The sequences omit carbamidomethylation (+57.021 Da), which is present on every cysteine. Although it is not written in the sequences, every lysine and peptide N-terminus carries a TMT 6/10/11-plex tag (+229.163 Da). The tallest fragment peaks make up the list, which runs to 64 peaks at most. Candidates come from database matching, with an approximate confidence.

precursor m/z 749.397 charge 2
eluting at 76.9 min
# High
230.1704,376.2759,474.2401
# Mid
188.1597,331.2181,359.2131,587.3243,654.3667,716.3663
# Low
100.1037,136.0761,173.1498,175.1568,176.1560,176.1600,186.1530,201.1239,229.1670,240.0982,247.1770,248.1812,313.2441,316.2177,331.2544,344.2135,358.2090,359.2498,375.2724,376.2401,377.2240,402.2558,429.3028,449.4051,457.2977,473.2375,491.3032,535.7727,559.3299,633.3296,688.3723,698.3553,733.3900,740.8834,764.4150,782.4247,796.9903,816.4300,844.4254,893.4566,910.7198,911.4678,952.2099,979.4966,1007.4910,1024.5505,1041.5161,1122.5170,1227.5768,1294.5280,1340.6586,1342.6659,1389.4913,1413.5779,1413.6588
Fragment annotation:
mz,ion
376.2759,y1
491.3032,y2
654.3667,y3
782.4247,y4
911.4678,y5
1024.5505,y6
359.2131,b1
474.2401,b2
587.3243,b3
716.3663,b4
844.4254,b5
1007.4910,b6
1122.5170,b7
359.2498,y1-NH3
764.4150,y4-H2O
893.4566,y5-H2O
698.3553,b4-H2O
331.2181,a1
559.3299,a3
688.3723,a4
816.4300,a5
979.4966,a6
740.8834,p-NH3²⁺
136.0761,imm. Y
230.1704,tag ion
Likeliest peptide: EDIEQYDK (high)
Formula: C60[13C]8H106N12[15N]2O23
Bond coverage: 7 of 7
Order not shown by the fragments: none

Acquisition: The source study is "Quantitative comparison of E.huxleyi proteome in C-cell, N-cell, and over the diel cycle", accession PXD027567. This one is from Emiliania huxleyi. The sample was digested using trypsin. Measured on Q Exactive HF (HCD).